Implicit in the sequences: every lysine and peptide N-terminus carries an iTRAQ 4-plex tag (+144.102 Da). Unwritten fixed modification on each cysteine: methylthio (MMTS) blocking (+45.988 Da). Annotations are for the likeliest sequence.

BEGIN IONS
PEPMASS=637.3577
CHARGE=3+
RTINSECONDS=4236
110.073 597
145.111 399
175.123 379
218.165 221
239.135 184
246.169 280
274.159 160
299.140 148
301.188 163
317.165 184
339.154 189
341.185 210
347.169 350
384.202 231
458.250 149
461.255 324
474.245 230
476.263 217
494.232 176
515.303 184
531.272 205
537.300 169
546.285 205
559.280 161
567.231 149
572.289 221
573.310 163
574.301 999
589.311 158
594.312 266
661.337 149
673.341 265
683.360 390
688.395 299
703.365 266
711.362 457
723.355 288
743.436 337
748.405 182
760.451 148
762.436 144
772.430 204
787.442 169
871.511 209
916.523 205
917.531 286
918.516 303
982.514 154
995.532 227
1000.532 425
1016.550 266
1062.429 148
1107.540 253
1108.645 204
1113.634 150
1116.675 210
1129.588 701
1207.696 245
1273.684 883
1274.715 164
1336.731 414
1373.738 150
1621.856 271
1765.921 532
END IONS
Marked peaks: y5 (723.355); y6 (995.532); y7 (1108.645); y8 (1207.696); y9 (1336.731); b3 (461.255); b5 (703.365); a1 (218.165); tag ion (145.111)
Proposed sequence: TQSIEVLKEYQQR (prob. 0.90)
Elemental formula: C78[13C]6H140N22[15N]2O26
Theoretical neutral mass: 1909.0513 Da
Share of listed intensity explained: 15%
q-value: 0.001
Observed mass: 1909.051 Da

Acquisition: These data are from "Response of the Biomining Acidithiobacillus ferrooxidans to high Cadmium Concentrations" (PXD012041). Origin (species): Acidithiobacillus ferrooxidans ATCC 53993. Sample conditions: strain: ATCC 53993; material: cells; itraq mix: control (114), adapted to 100 mM CdSO4 (115), 60 min shock in 75 mM CdSO4 (116). Proteins were digested with trypsin. The peptides were measured on TripleTOF 5600.